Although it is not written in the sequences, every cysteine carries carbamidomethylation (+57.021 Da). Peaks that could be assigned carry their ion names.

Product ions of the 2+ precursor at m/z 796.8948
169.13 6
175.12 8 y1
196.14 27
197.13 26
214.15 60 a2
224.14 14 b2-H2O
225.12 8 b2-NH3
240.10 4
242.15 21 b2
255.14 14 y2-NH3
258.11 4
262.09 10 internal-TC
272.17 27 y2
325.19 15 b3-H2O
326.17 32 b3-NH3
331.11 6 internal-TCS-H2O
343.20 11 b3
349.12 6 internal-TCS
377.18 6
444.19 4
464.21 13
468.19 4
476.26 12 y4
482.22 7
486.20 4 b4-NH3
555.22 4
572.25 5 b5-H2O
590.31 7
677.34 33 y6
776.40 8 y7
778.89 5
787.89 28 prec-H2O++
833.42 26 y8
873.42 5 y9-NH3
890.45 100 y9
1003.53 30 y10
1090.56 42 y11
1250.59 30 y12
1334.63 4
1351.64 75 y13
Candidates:
* QITCSLGGVSNGFPR (prob. 99%)
PTMs: only the fixed ones
Theoretical neutral mass: 1591.7777 Da
Precursor error: -1.6 ppm
Matched intensity: 84%
Cleavages seen: 11 of 14
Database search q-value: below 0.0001
Neutral mass: 1591.775 Da
Stretches of unproven order: Q1-I2, S10-N11, G12-F13

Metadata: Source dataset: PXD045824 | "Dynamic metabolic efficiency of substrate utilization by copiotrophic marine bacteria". Species listed for the study: Alteromonas macleodii and Ruegeria pomeroyi DSS-3. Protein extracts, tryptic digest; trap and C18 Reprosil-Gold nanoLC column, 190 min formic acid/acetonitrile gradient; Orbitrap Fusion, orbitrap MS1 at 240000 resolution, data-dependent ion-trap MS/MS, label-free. Experimental condition: strain: DSS-3; material: cells; medium: acetate. Digestion protease: trypsin. MS used: Orbitrap Fusion.